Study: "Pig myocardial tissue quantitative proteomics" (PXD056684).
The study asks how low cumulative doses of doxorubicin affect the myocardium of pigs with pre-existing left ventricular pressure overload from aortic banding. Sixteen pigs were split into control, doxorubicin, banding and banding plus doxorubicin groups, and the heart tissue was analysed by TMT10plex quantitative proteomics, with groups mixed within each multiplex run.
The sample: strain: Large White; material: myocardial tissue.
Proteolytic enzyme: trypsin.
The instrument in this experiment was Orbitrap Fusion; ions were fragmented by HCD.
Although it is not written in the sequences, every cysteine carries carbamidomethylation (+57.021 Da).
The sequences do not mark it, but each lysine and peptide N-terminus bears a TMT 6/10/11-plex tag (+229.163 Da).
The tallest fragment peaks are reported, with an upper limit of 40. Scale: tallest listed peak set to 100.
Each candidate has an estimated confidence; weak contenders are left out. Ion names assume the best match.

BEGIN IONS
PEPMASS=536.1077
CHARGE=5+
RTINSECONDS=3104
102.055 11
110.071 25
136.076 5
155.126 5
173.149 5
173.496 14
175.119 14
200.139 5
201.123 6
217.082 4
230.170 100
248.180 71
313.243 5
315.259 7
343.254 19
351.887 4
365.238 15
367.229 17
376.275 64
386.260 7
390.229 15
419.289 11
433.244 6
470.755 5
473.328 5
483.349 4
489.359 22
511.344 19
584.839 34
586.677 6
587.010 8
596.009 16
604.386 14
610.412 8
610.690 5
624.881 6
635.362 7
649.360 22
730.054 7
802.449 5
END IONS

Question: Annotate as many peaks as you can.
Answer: 376.275: y1 +K; 489.359: y2 +L; 604.386: y3 +D; 624.881: y7++; 367.229: b1 +H; 419.289: b3++ +LK; 351.887: b5+++ +SE; 584.839: b6++ +D; 390.229: b6+++; 649.360: b7++ +E; 433.244: b7+++; 596.009: b9+++ +MK; 730.054: b13+++; 802.449: y5-H2O; 217.082: int(SE); 102.055: E immonium; 110.071: H immonium; 230.170: whole tag

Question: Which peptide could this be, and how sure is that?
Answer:
1) HLKSEDEMKASEDLK (99%)

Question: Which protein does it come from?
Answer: Myoglobin (MB, P02189), residues 49 to 63; it is shared, with other genes numbering 4.